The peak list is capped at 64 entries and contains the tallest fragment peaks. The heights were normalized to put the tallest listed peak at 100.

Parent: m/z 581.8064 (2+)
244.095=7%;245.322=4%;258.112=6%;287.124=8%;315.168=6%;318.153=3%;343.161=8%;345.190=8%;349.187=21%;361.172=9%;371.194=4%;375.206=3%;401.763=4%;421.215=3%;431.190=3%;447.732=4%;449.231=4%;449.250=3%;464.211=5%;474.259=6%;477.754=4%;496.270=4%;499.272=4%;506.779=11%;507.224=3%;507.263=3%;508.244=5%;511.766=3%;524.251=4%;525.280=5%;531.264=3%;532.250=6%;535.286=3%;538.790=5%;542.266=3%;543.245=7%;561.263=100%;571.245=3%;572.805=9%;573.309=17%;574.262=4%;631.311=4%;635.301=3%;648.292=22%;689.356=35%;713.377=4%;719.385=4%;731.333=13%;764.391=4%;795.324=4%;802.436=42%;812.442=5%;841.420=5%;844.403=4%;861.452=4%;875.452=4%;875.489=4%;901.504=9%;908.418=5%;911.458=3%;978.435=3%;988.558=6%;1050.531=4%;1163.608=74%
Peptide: SSSVLKPDSSR (firm)
Modified residues: none
Calculated monoisotopic mass: 1161.5990 Da
Cleavages seen: 7 of 10
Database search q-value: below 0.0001
From protein: Adhesion G protein-coupled receptor L1 (ADGRL1, O94910)
Organism: Homo sapiens
Interpreted peaks: y3 at 349.19 | y4 at 464.21 | y5 at 561.26 | y6 at 689.36 | y7 at 802.44 | y8 at 901.50 | y9 at 988.56 | b4 at 361.17 | b5 at 474.26 | y5-H2O at 543.25 | b3-H2O at 244.10 | b4-H2O at 343.16 | precursor-H2O++ at 572.81

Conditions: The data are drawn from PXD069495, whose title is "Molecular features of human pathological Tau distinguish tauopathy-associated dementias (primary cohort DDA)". The sample was taken from Homo sapiens. The sample: material: cerebral cortex; clinical group: chronic traumatic encephalopathy; extract: sarkosyl-insoluble fraction. Enzyme used for proteolysis: trypsin. Measured on timsTOF Pro.